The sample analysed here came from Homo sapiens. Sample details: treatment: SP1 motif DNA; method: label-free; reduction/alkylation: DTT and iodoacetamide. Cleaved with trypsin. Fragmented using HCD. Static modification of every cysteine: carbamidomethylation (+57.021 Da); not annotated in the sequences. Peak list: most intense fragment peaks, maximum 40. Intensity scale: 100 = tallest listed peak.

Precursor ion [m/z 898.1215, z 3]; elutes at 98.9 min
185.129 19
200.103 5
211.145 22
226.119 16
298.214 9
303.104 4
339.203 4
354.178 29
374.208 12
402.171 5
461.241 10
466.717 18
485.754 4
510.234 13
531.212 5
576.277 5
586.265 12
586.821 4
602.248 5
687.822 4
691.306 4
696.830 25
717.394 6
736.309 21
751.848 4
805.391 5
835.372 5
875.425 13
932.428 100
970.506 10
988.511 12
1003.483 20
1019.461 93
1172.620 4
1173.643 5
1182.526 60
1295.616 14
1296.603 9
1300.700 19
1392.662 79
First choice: ALLPQQSYSLAQPLYSPVCTNGER
P(correct): 99%
Precursor error: +3.7 ppm; Explained intensity: 86%; Backbone bonds with an ion: 12 of 23; Protein match: BCL-6 corepressor (BCOR, Q6W2J9); Position in protein: 220-243; Protein's organism: Homo sapiens; Order not shown by the fragments: A1-L2, P4-S9, L10-A11, T20-R24
Fragment annotation:
185.129 19 b2
200.103 5 int AQ
211.145 22 int LP
226.119 16 int PQ
298.214 9 b3
303.104 4 ?
339.203 4 int LPQ
354.178 29 int PQQ
374.208 12 int PLY
402.171 5 ?
461.241 10 int PLYS
466.717 18 y8²⁺
485.754 4 ?
510.234 13 y9²⁺
531.212 5 ?
576.277 5 y5
586.265 12 ?
586.821 4 ?
602.248 5 ?
687.822 4 y12-H2O²⁺
691.306 4 int PQQSYS
696.830 25 y12²⁺
717.394 6 ?
736.309 21 y6
751.848 4 y13-H2O²⁺
805.391 5 ?
835.372 5 y7
875.425 13 ?
932.428 100 y8
970.506 10 b9-H2O
988.511 12 b9
1003.483 20 ?
1019.461 93 y9
1172.620 4 b11
1173.643 5 ?
1182.526 60 y10
1295.616 14 y11
1296.603 9 ?
1300.700 19 b12
1392.662 79 y12